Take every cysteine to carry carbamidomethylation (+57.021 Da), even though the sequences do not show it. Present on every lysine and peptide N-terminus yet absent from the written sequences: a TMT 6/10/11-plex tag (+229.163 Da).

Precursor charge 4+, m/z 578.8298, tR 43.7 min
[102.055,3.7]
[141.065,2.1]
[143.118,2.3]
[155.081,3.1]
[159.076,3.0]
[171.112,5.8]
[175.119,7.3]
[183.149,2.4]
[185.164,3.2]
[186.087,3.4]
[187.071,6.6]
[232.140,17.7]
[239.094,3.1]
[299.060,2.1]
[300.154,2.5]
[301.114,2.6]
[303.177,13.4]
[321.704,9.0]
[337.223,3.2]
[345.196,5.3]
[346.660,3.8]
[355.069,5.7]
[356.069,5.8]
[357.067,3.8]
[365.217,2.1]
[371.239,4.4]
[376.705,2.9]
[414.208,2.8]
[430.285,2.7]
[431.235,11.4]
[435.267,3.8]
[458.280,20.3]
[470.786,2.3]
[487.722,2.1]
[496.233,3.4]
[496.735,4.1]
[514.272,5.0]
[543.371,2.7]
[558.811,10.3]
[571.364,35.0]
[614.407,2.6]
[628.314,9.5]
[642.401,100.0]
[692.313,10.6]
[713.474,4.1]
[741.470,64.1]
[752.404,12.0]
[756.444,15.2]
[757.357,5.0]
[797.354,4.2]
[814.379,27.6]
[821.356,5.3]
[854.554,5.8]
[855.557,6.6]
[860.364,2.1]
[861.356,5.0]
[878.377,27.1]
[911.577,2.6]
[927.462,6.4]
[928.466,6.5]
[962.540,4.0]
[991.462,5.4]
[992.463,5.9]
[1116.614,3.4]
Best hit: EVLANLAAANPGPLPETHLR, 90%
Precursor error: +2.1 ppm
Intensity explained: 39%
Backbone bonds with an ion: 8 of 19
Stretches of unproven order: E1-V2, L6-N10, P11-G12, P13-L14, P15-L19
Peak annotations:
175.12 → y1 +R
752.40 → y6
376.71 → y6(2+)
962.54 → y8 +PL
1116.61 → y10 +PG
558.81 → y10(2+)
458.28 → b2 +EV
571.36 → b3 +L
642.40 → b4 +A
756.44 → b5 +N
430.29 → a2
543.37 → a3
614.41 → a4
365.22 → int. PGPL
102.06 → E immonium
Likely also present: DLIAVLGENM(+15.99)QAGR, charge 3, m/z 577.98; its peaks: y2 232.14, y3 303.18, y4 431.24, y6 692.31, b5 741.47, y7 821.36, b6 854.55, y8 878.38, b7 911.58, y9 991.46

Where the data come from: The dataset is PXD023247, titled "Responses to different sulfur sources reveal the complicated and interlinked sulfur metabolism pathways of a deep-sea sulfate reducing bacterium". The sample analysed here came from Oceanidesulfovibrio marinus. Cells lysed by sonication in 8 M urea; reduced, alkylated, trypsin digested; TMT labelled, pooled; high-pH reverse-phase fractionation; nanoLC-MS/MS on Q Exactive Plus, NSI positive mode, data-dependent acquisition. Sample details: run type: fraction series; strain: CS1; material: cells. For digestion, trypsin was used. Instrument and fragmentation method: Q Exactive Plus, HCD.